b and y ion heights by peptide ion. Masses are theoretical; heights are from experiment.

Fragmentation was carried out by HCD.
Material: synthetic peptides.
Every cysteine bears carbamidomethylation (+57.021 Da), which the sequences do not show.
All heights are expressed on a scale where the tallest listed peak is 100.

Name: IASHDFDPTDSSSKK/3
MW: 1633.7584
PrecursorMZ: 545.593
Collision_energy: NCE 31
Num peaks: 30
147.113 10 y1
185.128 13 b2
268.656 7 y5++
275.208 5 y2
326.169 5 y6++
362.240 7 y3
376.693 1 y7++
393.674 17 b7++
409.219 6 b4
425.219 61 y8++
442.201 5 b8++
449.272 10 y4
482.733 2 y9++
492.725 2 b9++
524.246 15 b5
536.304 35 y5
550.238 1 b10++
613.780 2 y11++
651.331 68 y6
671.315 7 b6
682.310 11 y12++
725.826 15 y13++
752.378 39 y7
761.344 21 y14++
786.342 100 b7
849.431 31 y8
883.394 2 b8
964.458 4 y9
1111.527 3 y10
1226.554 6 y11

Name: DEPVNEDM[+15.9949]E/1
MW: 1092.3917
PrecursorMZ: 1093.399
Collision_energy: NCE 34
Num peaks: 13
148.060 1 y1
245.077 38 b2
295.096 63 y2
342.130 43 b3
410.123 51 y3
441.198 15 b4
539.165 6 y4
555.241 100 b5
653.208 35 y5
684.284 18 b6
752.277 4 y6
799.310 2 b7
849.329 64 y7

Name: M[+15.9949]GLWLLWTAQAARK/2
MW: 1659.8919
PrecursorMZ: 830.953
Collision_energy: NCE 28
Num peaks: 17
147.113 9 y1
205.064 15 b2
303.214 6 y2
318.148 56 b3
445.288 15 y4
504.228 24 b4
573.347 15 y5
617.312 44 b5
644.384 21 y6
672.383 21 y11++
730.396 21 b6
745.432 44 y7
916.475 12 b7
931.511 100 y8
1044.595 76 y9
1157.679 53 y10
1343.758 47 y11

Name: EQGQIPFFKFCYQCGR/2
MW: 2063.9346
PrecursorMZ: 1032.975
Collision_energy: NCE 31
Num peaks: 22
175.119 2 y1
232.140 3 y2
258.108 9 b2
315.130 3 b3
443.188 17 b4
520.230 2 y4
556.273 6 b5
559.747 3 y8++
633.281 4 y9++
683.293 6 y5
706.816 2 y10++
755.342 25 y11++
811.884 4 y12++
843.324 12 y6
904.424 3 y14++
990.392 26 y7
1118.487 17 y8
1265.555 11 y9
1412.624 6 y10
1509.677 100 y11
1622.761 6 y12
1807.841 2 y14

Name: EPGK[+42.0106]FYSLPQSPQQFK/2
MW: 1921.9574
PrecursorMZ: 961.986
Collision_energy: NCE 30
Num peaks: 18
147.113 4 y1
294.181 8 y2
422.240 5 y3
454.230 5 b4
550.298 2 y4
601.298 4 b5
647.351 43 y5
734.383 21 y6
735.375 8 y12++
764.361 3 b6
851.393 2 b7
862.442 2 y7
959.495 100 y8
964.477 4 b8
1072.579 15 y9
1159.611 22 y10
1322.674 17 y11
1469.742 11 y12

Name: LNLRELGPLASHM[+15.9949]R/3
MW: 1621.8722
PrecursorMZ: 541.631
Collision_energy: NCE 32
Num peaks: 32
175.119 8 y1
228.134 9 b2
230.110 5 y3++
273.626 9 y4++
309.145 10 y5++
313.685 2 b5++
322.154 5 y2
365.687 2 y6++
398.737 5 b7++
414.213 14 y7++
442.724 8 y8++
447.264 13 b8++
459.213 13 y3
497.319 3 b4
499.266 1 y9++
503.806 4 b9++
539.324 2 b10++
546.245 38 y4
617.282 53 y5
626.362 10 b5
641.838 3 y11++
698.380 12 y12++
730.366 15 y6
739.446 10 b6
755.401 19 y13++
796.468 100 b7
827.419 5 y7
884.441 3 y8
893.520 3 b8
1006.604 9 b9
1077.641 5 b10
1164.674 3 b11

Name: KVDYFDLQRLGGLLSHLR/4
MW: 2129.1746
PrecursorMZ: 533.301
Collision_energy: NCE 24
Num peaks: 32
175.119 8 y1
213.135 12 y3++
228.171 8 b2
256.651 28 y4++
288.203 12 y2
313.193 24 y5++
343.198 8 b3
425.262 28 y3
454.949 92 y12+++
506.261 8 b4
512.294 96 y4
540.303 8 b14+++
542.314 16 y14+++
561.349 8 y10++
583.304 12 b9++
596.669 32 y15+++
615.000 20 b16+++
625.378 36 y5
635.011 80 y16+++
652.695 12 b17+++
668.034 84 y17+++
668.356 84 b11++
681.920 4 y12++
696.867 36 b12++
739.434 24 y13++
753.409 100 b13++
768.356 28 b6
809.951 20 b14++
812.968 20 y14++
853.467 8 b15++
894.499 8 y15++
952.013 8 y16++